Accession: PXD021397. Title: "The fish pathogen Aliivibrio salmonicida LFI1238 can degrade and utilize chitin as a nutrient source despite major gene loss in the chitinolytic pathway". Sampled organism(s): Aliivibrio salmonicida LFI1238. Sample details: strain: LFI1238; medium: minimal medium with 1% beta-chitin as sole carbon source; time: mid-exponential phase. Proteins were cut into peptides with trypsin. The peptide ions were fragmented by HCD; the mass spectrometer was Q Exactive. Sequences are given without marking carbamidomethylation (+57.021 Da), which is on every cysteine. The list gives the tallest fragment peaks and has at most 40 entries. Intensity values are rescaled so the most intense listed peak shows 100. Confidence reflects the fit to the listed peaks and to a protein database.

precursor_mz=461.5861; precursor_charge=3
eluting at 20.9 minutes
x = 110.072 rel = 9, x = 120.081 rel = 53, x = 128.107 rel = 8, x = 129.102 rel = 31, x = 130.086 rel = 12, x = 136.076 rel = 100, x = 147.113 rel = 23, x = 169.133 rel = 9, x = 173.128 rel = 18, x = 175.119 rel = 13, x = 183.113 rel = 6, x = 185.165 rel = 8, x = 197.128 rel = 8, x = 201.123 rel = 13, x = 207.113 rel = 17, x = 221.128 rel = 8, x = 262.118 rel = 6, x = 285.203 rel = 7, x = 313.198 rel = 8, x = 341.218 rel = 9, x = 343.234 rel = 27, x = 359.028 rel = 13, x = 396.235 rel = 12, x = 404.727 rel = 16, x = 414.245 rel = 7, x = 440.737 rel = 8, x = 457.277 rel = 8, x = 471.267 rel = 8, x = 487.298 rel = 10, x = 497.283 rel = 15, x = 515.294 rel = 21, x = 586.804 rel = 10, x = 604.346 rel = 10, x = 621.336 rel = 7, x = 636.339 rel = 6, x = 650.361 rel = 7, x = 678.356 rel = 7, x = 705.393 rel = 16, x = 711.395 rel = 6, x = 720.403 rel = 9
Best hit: RGVTTYTFNPVK (very strong, 99%)
Modified residues: none
Calculated monoisotopic mass: 1381.7354 Da
Error: +0.8 ppm
Share of listed intensity explained: 74%
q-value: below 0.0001
Protein match: Sodium/proton-dependent alanine carrier protein (VSAL_II1002, B6ESR1)
Organism: Aliivibrio salmonicida
Measured neutral mass: 1381.736 Da
Peak assignments:
- 120.081: imm(F)
- 129.102: y(1)-H2O
- 130.086: y(1)-NH3
- 136.076: imm(Y)
- 147.113: y(1)
- 169.133: int PV-CO
- 173.128: int VT-CO
- 183.113: int VT-H2O
- 197.128: int PV
- 201.123: int VT
- 262.118: int FN
- 285.203: a(3)
- 313.198: b(3)
- 343.234: y(3)
- 396.235: b(4)-H2O
- 414.245: b(4)
- 457.277: y(4)
- 487.298: a(5)
- 497.283: b(5)-H2O
- 515.294: b(5)
- 604.346: y(5)
- 650.361: a(6)
- 678.356: b(6)
- 705.393: y(6)